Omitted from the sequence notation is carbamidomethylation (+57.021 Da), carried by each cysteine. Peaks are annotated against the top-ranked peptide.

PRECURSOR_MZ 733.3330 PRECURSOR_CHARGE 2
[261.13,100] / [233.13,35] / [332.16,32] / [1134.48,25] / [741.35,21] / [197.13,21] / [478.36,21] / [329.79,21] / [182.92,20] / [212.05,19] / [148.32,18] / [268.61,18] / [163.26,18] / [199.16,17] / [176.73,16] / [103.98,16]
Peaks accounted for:
  1134.48 y11
  261.13 b2
  332.16 b3
  197.13 b2-CH4SO
  233.13 a2
Proposed peptides:
1. M(ox)LAAQDDNTNTAGK, probability 60%
2. something else, probability 40%
Neutral mass: 1464.651 Da

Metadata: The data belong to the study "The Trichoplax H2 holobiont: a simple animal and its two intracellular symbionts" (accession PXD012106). Taxonomy: Trichoplax sp. H2. Recorded for this sample: material: whole animals. The protease used was trypsin. Fragmentation was carried out by HCD, with Q Exactive as the instrument.